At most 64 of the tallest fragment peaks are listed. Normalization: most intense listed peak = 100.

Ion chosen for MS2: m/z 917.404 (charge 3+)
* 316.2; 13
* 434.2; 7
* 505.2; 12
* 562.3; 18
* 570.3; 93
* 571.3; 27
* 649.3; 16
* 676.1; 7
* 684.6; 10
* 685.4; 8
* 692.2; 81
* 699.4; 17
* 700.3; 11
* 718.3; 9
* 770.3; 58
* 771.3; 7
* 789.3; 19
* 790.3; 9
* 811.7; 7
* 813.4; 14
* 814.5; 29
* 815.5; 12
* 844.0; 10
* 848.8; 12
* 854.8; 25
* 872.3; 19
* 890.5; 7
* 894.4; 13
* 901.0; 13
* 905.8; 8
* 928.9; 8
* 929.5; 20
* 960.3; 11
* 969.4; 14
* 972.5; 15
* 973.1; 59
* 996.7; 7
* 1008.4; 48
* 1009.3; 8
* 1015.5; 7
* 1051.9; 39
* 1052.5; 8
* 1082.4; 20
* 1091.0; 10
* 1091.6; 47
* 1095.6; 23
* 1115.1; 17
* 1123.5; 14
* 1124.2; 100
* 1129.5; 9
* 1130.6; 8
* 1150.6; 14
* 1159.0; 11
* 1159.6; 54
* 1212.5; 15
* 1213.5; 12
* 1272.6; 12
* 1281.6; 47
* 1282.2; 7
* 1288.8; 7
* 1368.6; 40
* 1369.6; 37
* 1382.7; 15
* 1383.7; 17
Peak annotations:
b3: 434.2
b4: 505.2
b5: 562.3
y5: 570.3
y5 iso1: 571.3
b6: 649.3
y13++: 692.2
y6: 699.4
b7-H2O: 718.3
y14++: 770.3
b8-H2O: 789.3
b8-H2O iso1: 790.3
b17++: 811.7
y7: 814.5
y7 iso1: 815.5
y26+++: 854.8
y16++: 872.3
b9: 894.4
y18++: 928.9
b20++: 969.4
y19++: 972.5
b11: 1008.4
b11 iso1: 1009.3
y21++: 1051.9
b22++: 1091.0
y23++: 1123.5
y10: 1129.5
y24++: 1159.0
b13: 1212.5
b13 iso1: 1213.5
y26++: 1281.6
b26++: 1288.8
b14: 1368.6
b14 iso1: 1369.6
y13: 1382.7
Peptide matches: {"[+42.0106]-M[+15.9949]DEAGSSASGGGFRPGVDSLDEPPNSR": "confident, 99%"}
PTMs: acetylation on the N-terminus and oxidation on M1 | Intensity explained: 60% | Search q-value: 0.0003 | Source protein: RNA-binding protein 45 (RBM45, Q8IUH3) | Taxon: Homo sapiens

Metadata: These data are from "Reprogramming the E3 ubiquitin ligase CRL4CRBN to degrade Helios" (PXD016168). Sample species: Homo sapiens. The study develops small-molecule molecular glues that reprogram the CRL4-CRBN E3 ligase to degrade the Treg transcription factor Helios. Global proteomics in Jurkat cells treated with DMSO (triplicate) or 1 µM of compound ALV1 or ALV2 for 4 hours assesses degradation selectivity, with all conditions multiplexed in one TMT 11-plex pool analysed as 24 fractions. Protease used: trypsin. Acquisition details: instrument Orbitrap Fusion Lumos, fragmentation CID. Low-resolution MS/MS; allow 0.5 m/z on fragment masses.